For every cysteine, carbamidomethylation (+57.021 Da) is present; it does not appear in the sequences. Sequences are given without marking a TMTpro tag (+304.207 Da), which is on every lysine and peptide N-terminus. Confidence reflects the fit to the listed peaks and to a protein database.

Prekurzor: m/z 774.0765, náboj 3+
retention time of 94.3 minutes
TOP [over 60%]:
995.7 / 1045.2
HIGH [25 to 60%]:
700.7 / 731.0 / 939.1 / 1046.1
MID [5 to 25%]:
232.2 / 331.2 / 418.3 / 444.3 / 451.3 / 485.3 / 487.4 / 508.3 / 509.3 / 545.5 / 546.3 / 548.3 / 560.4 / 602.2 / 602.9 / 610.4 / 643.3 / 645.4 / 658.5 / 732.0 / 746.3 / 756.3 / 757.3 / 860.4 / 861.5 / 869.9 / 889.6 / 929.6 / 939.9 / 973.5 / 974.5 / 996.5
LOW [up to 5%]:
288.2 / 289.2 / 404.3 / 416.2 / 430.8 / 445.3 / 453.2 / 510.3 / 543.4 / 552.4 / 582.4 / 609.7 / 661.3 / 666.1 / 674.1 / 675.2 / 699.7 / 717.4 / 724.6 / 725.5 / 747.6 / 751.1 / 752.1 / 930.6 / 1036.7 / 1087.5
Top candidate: VAGEAAGIMENISDDVIVGR
Chance of being right: 0.99
Modifications: only the fixed ones; Molecular formula: C92[13C]7H167N25[15N]2O34S; Explained intensity: 50%; Bonds covered: 7 of 19; Organism: Homo sapiens; Observed mass: 2319.208 Da; Specificity: one end was not made by the enzyme
Ion assignments: 232.2 y2 | 331.2 y3 | 444.3 y4 | 543.4 y5 | 1087.5 y10 | 404.3 b1 | 661.3 b4 | 889.6 b15^2 | 939.1 b16^2 | 995.7 b17^2 | 1045.2 b18^2 | 756.3 y7-NH3 | 643.3 b4-H2O | 731.0 y13^2 or b12^2 | 860.4 y8 or b7 | 973.5 y9 or b8 | 445.3 y4 13C | 757.3 y7-NH3 13C

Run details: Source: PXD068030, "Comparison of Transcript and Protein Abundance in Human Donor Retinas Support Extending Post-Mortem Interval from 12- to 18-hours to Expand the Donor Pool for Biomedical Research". The sample is from Homo sapiens. enzyme=trypsin. MS instrument: Orbitrap Eclipse | fragmentation: CID. Expect fragment mass errors of up to 0.5 m/z.